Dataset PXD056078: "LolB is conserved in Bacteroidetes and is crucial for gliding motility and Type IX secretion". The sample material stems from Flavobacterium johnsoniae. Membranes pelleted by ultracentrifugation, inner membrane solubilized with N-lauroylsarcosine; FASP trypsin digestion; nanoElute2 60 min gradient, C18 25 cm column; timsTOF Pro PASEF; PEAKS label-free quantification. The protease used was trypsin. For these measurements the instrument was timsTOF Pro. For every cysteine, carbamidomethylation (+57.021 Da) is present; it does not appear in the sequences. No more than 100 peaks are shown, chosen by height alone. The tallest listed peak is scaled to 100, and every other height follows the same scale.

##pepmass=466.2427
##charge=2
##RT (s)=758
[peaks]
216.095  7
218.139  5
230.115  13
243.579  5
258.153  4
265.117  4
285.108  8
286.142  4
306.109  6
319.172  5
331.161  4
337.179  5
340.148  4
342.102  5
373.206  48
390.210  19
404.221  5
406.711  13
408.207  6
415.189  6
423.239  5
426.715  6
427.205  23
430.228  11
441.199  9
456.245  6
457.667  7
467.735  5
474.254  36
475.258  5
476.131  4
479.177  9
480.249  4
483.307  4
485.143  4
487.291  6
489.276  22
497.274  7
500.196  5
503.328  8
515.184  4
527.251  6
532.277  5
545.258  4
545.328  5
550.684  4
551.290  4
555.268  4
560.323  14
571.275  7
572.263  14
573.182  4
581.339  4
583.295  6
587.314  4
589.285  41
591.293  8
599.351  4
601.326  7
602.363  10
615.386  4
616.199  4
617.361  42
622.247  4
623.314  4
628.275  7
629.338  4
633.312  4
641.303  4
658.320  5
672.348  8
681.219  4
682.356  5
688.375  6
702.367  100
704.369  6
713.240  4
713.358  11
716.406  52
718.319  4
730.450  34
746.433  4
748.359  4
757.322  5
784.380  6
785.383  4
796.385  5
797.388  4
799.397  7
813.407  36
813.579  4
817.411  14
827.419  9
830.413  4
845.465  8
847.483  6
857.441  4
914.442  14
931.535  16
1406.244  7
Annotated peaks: b2 = 230.115, y5-H2O^2 = 286.142, y3 = 373.206, y7-H2O^2 = 406.711, b4-NH3 = 441.199, y4-H2O = 456.245, y4 = 474.254, y4+i = 475.258, y5-H2O = 571.275, y5-NH3 = 572.263, y5 = 589.285, y6 = 702.367, y7-NH3 = 813.407, y7 = 830.413
Candidates: {"TQIDTPEK": "99%"}
Mass error: +5.4 ppm
Backbone bonds with an ion: 5 of 7
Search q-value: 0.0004
Observed mass: 930.471 Da